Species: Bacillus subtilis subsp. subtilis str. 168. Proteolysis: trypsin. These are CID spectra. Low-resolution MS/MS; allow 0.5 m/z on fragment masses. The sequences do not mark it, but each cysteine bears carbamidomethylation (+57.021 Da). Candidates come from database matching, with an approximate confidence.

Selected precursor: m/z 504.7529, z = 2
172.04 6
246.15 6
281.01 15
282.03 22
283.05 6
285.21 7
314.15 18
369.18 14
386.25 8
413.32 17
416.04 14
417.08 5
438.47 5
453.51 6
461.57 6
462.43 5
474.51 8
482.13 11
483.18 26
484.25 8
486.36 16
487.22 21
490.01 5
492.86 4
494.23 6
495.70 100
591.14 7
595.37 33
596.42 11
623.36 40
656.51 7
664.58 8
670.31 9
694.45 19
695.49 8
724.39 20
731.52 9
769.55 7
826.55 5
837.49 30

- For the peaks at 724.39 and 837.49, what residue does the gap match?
  The separation is 113.10, consistent with leucine or isoleucine (L/I) at residue mass 113.08.

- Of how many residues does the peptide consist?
  The peptide is 8 residues long.

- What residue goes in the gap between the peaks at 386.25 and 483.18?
  The two peaks differ by 96.93; this matches proline (P), residue mass 97.05.

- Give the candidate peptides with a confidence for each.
  (carb)-QLTPESYK
Match probability: 0.90

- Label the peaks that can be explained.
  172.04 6 b1
246.15 6 unassigned
281.01 15 unassigned
282.03 22 unassigned
283.05 6 unassigned
285.21 7 b2
314.15 18 unassigned
369.18 14 b3-17
386.25 8 b3
413.32 17 unassigned
416.04 14 unassigned
417.08 5 unassigned
438.47 5 unassigned
453.51 6 unassigned
461.57 6 unassigned
462.43 5 unassigned
474.51 8 unassigned
482.13 11 unassigned
483.18 26 b4
484.25 8 b4 13C
486.36 16 unassigned
487.22 21 unassigned
490.01 5 unassigned
492.86 4 unassigned
494.23 6 unassigned
495.70 100 prec-18^2
591.14 7 unassigned
595.37 33 b5-17
596.42 11 b5-17 13C
623.36 40 y5
656.51 7 unassigned
664.58 8 unassigned
670.31 9 unassigned
694.45 19 unassigned
695.49 8 unassigned
724.39 20 y6
731.52 9 unassigned
769.55 7 unassigned
826.55 5 unassigned
837.49 30 y7

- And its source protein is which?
  Glutamate-1-semialdehyde 2,1-aminomutase (hemL, P30949), residues 317 to 324.

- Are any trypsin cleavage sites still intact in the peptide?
  Zero missed sites.

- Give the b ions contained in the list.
  b1, b2, b3 and b4.

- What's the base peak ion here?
  m/z: 495.70 | Ion: prec-18^2 | Description: the whole peptide after loss of water